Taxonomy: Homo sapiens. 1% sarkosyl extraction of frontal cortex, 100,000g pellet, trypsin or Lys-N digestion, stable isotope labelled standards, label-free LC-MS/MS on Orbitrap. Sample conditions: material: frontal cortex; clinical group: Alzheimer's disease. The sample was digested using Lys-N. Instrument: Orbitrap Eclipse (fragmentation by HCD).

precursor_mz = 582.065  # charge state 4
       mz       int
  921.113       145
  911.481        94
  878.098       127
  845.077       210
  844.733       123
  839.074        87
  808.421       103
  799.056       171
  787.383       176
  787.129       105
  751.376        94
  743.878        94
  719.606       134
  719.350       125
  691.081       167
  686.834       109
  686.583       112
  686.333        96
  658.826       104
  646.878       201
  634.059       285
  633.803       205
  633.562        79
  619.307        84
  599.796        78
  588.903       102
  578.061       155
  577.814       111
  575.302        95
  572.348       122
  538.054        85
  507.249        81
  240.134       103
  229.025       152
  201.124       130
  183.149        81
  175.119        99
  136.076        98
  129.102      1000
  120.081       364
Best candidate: KEVFDNDGKPRVDILKAHLM (uncertain)
What each peak is:
646.878: y11^2
911.481: y16^2
619.307: b5
240.134: b2-H2O
577.814: prec-NH3^4
120.081: imm(F)
578.061: prec-NH3^4 isotope